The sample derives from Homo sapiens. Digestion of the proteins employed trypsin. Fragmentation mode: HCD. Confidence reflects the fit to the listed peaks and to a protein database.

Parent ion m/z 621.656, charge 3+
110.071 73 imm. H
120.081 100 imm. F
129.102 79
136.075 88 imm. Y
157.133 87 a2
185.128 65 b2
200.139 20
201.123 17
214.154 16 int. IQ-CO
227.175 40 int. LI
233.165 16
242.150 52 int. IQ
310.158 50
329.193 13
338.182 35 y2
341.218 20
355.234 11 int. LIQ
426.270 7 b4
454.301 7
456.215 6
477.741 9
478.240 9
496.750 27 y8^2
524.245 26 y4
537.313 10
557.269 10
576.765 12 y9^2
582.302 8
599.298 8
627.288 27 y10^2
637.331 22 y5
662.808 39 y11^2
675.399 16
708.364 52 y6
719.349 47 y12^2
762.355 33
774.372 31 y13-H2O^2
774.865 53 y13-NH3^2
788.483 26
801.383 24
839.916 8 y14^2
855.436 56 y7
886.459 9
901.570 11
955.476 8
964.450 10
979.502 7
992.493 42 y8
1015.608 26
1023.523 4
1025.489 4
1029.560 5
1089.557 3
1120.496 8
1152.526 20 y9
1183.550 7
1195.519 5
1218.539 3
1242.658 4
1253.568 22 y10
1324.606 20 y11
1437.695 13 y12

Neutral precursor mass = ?
The value is 1861.946 Da, the product of (m/z − 1.00728) and 3.

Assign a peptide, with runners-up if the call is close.
1) ALIQLATC(cam)HFALGEYR - high, 99%